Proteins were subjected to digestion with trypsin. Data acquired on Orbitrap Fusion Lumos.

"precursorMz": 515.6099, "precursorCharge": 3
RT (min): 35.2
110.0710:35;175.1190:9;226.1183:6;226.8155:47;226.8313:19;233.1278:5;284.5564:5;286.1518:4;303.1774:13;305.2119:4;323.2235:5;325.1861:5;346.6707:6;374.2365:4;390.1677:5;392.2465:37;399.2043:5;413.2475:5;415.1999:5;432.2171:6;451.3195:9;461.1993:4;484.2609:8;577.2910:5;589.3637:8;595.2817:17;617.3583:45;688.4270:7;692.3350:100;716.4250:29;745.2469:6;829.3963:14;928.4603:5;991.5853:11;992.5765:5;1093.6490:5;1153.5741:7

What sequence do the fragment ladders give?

The precursor at m/z 515.6099 with charge 3+ has a neutral mass of 1543.808 Da.

y series from the C-terminal end, starting value H2O + H+ (19.018):
y1 175.1190: +156.1012 = R
y 303.1774: +128.0584 = a gap that could be Q, or A + G
y 432.2171: +129.0397 = E
y 595.2817: +163.0646 = Y
y 692.3350: +97.0533 = P
y 829.3963: +137.0613 = H
y 928.4603: +99.0640 = V
y 1153.5741: +225.1138 = a gap that could be P + Q
Spacing between the final y ion and MH+: 391.24 = S with the terminal +304.21

The b ions, taken from the N-terminus, build up from a proton (1.007):
b1 392.2465: +391.2392 = S with the terminal +304.21
b3 617.3583: +225.1118 = a gap that could be P + Q
b4 716.4250: +99.0667 = V

Sequence with mass gaps: [TMTpro]-S[225.1118]VHPYE[128.0584]R.

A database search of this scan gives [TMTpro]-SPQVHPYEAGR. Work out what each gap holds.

PQ weighs 225.111, for the gap of 225.1118.
AG weighs 128.059, for the gap of 128.0584.
The peptide's calculated mass is 1543.807 Da.

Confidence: 99%
Marked peaks: imm(H) at 110.07; y1 at 175.12; int. PQ at 226.12; y3-NH3 at 286.15; y3 at 303.18; intact tag at 305.21; int. PQV at 325.19; y6++ at 346.67; int. PYE at 390.17; b1 at 392.25; y7++ at 415.20; y4 at 432.22; int. PYEA at 461.20; y10++ at 577.29; a3 at 589.36; y5 at 595.28; b3 at 617.36; a4 at 688.43; y6 at 692.34; b4 at 716.43; y7 at 829.40; y8 at 928.46; y10 at 1153.57